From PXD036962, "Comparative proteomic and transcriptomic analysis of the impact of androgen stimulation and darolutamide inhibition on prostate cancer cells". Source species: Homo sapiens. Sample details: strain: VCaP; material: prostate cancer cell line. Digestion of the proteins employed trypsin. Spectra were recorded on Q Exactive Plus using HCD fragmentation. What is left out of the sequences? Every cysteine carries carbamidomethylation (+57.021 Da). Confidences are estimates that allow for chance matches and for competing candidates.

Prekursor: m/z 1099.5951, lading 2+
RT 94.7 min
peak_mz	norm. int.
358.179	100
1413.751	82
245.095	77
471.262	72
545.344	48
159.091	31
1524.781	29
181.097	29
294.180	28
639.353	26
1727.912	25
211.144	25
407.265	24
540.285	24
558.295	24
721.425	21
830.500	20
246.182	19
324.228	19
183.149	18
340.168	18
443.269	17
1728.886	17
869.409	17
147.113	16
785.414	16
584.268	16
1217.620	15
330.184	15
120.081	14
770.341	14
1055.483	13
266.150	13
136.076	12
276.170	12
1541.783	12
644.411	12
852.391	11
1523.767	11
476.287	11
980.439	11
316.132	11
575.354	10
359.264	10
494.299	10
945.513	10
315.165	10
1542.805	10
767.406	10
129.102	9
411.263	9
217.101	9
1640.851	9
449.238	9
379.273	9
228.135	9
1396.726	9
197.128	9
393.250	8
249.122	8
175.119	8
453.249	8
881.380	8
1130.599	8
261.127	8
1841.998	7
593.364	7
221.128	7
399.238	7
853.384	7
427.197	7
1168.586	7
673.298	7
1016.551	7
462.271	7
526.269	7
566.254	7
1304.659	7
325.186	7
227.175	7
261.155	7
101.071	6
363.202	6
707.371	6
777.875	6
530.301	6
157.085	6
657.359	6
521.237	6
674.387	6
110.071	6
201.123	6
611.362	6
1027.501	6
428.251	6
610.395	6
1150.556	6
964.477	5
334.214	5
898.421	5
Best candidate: M[Oxidation]PLLSVQPVSNADWVWLVK [probable, 90%]
PTMs: oxidation on M1 | Formula: C103H160N24O27S | Monoisotopic mass: 2197.1605 Da | Precursor error: +6.9 ppm | Explained intensity: 72% | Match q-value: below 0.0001 | Protein: Brefeldin A-inhibited guanine nucleotide-exchange protein 3 (ARFGEF3, Q5TH69) | Residues: 1884-1902 | Organism: Homo sapiens | Order taken from the database: M1-P2, P8-V9
Annotation:
- 358.179: b(3)
- 1413.751: y(12)
- 245.095: b(2)
- 471.262: b(4)
- 545.344: y(4)
- 159.091: Imm-W
- 1524.781: y(13)-17
- 181.097: b(2)-64
- 294.180: b(3)-64
- 639.353: b(6)-18
- 1727.912: y(15)
- 211.144: internal-PL
- 407.265: b(4)-64
- 540.285: b(5)-18
- 558.295: b(5)
- 721.425: b(7)-64
- 830.500: y(6)
- 246.182: y(2)
- 324.228: internal-PLL
- 183.149: internal-PL-28
- 340.168: b(3)-18
- 443.269: a(4)
- 147.113: y(1)
- 785.414: b(7)
- 584.268: internal-PVSNAD
- 1217.620: y(10)
- 330.184: a(3)
- 1541.783: y(13)
- 644.411: y(5)
- 359.264: y(3)
- 494.299: b(5)-64
- 945.513: y(7)
- 315.165: internal-SVQ
- 767.406: b(7)-18
- 129.102: y(1)-18
- 217.101: a(2)
- 1640.851: y(14)
- 228.135: internal-VQ
- 1396.726: y(12)-17
- 197.128: internal-PV
- 453.249: b(4)-18
- 1130.599: y(9)
- 593.364: b(6)-64
- 399.238: internal-VWL
- 1016.551: y(8)
- 325.186: internal-VQP
- 227.175: internal-LL
- 101.071: Imm-Q
- 707.371: y(12)^2
- 530.301: a(5)
- 657.359: b(6)
- 201.123: internal-LS
- 428.251: internal-LSVQ